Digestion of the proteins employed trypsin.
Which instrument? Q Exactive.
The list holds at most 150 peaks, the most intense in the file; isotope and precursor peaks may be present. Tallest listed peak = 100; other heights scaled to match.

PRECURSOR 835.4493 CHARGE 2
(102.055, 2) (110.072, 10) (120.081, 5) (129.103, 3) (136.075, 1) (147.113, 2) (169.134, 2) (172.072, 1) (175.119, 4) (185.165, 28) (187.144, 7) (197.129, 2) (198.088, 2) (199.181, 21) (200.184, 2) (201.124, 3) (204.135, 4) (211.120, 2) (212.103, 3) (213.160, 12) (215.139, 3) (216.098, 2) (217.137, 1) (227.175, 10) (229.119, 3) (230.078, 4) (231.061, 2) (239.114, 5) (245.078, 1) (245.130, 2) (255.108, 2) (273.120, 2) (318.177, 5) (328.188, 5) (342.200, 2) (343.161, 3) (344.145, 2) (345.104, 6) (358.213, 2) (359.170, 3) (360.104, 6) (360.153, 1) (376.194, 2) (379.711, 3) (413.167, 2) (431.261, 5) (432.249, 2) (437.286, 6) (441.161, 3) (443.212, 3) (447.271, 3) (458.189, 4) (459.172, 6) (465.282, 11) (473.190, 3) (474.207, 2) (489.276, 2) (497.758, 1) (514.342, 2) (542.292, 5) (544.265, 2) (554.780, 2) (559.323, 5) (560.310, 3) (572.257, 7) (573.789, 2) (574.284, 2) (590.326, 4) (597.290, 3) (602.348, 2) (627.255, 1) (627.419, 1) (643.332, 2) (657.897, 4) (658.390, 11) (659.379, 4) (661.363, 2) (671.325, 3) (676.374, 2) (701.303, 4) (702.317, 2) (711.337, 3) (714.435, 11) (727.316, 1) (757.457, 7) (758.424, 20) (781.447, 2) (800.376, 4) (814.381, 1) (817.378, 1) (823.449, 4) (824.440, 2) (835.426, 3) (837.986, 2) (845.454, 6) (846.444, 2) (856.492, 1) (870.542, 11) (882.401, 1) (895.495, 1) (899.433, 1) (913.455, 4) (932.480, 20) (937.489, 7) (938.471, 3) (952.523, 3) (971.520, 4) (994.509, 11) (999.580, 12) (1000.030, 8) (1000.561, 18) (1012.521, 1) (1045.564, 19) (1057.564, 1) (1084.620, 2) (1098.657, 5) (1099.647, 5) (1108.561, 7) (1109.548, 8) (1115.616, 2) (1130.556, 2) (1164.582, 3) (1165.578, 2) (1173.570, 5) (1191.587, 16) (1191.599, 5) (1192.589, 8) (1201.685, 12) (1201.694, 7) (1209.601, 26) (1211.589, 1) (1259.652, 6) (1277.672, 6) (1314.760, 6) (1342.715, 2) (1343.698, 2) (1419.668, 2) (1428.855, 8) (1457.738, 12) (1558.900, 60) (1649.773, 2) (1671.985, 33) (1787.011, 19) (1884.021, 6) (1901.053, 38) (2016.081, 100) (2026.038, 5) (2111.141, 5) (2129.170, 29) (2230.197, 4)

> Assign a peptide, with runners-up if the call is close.
LVDDEVEIVVQLNGK - highly likely, 90%

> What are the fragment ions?
a2 (185.165), y9 (999.580), y13 (1457.738), b2 (213.160), y8 (870.542), y6 (658.390), b9-H2O (994.509), y7 (757.457), b5 (572.257), y10 (1098.657), y3 (318.177), y4 (431.261), y5-NH3 (542.292), y5 (559.323), b3 (328.188), b7 (800.376), y2 (204.135), b8 (913.455), b4 (443.212), y1-H2O (129.103), b6 (671.325), y1 (147.113), a6 (643.332), a5 (544.265), imm(E) (102.055), y12 (1342.715), b9 (1012.521)